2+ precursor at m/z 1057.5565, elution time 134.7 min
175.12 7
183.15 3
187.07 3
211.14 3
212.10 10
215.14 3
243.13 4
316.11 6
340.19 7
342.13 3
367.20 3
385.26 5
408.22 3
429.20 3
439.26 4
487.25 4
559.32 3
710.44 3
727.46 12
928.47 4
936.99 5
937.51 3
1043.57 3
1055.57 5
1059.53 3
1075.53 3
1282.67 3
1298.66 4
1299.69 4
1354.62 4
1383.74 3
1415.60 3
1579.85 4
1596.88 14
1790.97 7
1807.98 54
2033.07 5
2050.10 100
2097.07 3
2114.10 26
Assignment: LEPNPVTNIFM(ox)DSVRPIR, probability 90%
Modified residues: oxidation on M11; Molecular formula: C93H152N26O28S; Calculated mass: 2113.0990 Da; Precursor error: -0.3 ppm; Intensity explained: 38%; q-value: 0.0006; Order not shown by the fragments: L1-E2, N4-D12, S13-R15, P16-I17
Fragment assignments: y1 (175.12) | y3 (385.26) | y6 (727.46) | b2 (243.13) | b3 (340.19) | y14-CH4SO (1596.88) | y16-CH4SO (1807.98) | a2 (215.14) | precursor (2114.10)

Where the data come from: Derived from Schistosoma mansoni. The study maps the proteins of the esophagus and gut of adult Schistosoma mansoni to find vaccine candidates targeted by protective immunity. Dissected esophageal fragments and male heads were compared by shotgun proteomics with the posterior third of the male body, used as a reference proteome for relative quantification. Experimental condition: material: male head; time: adult, 45 days after mouse infection; sex: male. Digest: trypsin.